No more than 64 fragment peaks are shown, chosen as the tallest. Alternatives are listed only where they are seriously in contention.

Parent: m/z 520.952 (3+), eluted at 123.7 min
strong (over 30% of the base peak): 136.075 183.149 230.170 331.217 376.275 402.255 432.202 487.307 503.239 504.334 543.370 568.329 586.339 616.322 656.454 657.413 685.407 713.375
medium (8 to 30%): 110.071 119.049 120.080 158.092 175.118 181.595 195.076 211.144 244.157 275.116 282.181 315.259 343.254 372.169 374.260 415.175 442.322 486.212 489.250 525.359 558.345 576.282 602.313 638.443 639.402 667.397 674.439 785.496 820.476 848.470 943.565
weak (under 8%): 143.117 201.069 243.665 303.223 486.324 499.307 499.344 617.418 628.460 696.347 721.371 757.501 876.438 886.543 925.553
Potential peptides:
1) [TMT6plex]-TAPSVYPLAPCGR	secure
Elemental formula: C67[13C]4H114N17[15N]O19S | Calculated monoisotopic mass: 1559.8333 Da | Share of listed intensity explained: 64% | Bonds covered: 10 of 12 | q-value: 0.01 | Order not shown by the fragments: P10-G12
Fragment assignments:
m/z 713.38: y7
m/z 586.34: b4
m/z 136.08: immonium Y
m/z 657.41: a5
m/z 230.17: whole tag
m/z 685.41: b5
m/z 432.20: y4
m/z 503.24: y5
m/z 402.26: b2
m/z 568.33: b4-18
m/z 616.32: y6
m/z 183.15: PL-28 internal
m/z 331.22: b1
m/z 211.14: PL internal
m/z 175.12: y1
m/z 558.35: a4
m/z 415.18: y4-17
m/z 848.47: b6
m/z 667.40: b5-18
m/z 374.26: a2
m/z 282.18: PLA internal
m/z 158.09: y1-17
m/z 486.21: y5-17
m/z 820.48: a6
m/z 876.44: y8
m/z 201.07: PC internal
m/z 696.35: y7-17
m/z 499.31: b3
m/z 303.22: a1

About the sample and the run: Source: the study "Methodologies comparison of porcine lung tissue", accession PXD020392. Source organism: Sus scrofa domesticus. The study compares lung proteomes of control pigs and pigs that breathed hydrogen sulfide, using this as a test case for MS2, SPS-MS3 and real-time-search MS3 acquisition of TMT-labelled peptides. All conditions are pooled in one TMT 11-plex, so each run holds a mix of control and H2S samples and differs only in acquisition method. Experimental condition: material: lung tissue; tmt mix: control and hydrogen sulfide inhalation lung samples; fraction: fraction 4. Proteins were digested with trypsin. Note that the data were acquired on Orbitrap Fusion Lumos with HCD fragmentation.